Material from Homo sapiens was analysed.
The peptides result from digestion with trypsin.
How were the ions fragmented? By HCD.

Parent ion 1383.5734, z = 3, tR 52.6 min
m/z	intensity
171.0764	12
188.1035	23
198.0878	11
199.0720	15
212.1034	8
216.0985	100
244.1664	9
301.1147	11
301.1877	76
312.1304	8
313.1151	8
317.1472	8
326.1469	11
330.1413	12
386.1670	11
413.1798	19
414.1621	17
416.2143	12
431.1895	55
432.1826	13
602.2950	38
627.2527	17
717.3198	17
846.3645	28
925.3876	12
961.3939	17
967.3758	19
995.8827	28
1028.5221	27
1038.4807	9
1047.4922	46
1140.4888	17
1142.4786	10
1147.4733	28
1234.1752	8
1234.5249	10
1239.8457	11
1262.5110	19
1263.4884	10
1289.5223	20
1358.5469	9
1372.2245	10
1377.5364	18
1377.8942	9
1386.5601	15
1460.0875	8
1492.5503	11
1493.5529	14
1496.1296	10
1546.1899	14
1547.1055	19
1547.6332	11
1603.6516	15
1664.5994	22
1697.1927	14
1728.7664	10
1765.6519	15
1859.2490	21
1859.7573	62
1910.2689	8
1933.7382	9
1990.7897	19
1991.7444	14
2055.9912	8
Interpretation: NTNTPNNWDTAFGHPQAYQGPATGDDDDWDEDWDGPK at M+1, probability 60%; alternatively NTNTPN[Deamidated]NWDTAFGHPQAYQGPATGDDDDWDEDWDGPK, probability 15%; alternatively NTNTPNN[Deamidated]WDTAFGHPQAYQGPATGDDDDWDEDWDGPK, probability 10%
From protein: Sorting nexin-9 (SNX9, Q9Y5X1)
Precursor neutral mass: 4147.698 Da (M+1 peak)
Ions assigned under the best match: 188.1035: a2; 198.0878: b2-18; 199.0720: b2-17; 212.1034: internal PN; 216.0985: b2; 244.1664: y2; 301.1877: y3; 312.1304: b3-18; 313.1151: b3-17; 317.1472: internal TNT; 326.1469: internal PNN; 330.1413: b3; 413.1798: b4-18; 414.1621: b4-17; 416.2143: y4; 431.1895: b4; 602.2950: y5; 627.2527: internal PNNWD; 717.3198: y6; 846.3645: y7; 925.3876: b8-17; 961.3939: y8; 967.3758: y17^2; 995.8827: y18^2; 1147.4733: y9; 1262.5110: y10; 1289.5223: y23^2; 1377.5364: y11; 1386.5601: y25^2; 1460.0875: y26^2; 1492.5503: y12; 1493.5529: y12 13C; 1603.6516: y29^2; 1664.5994: y14; 1765.6519: y15; 1859.2490: y33^2; 1859.7573: y33^2 13C; 1933.7382: y17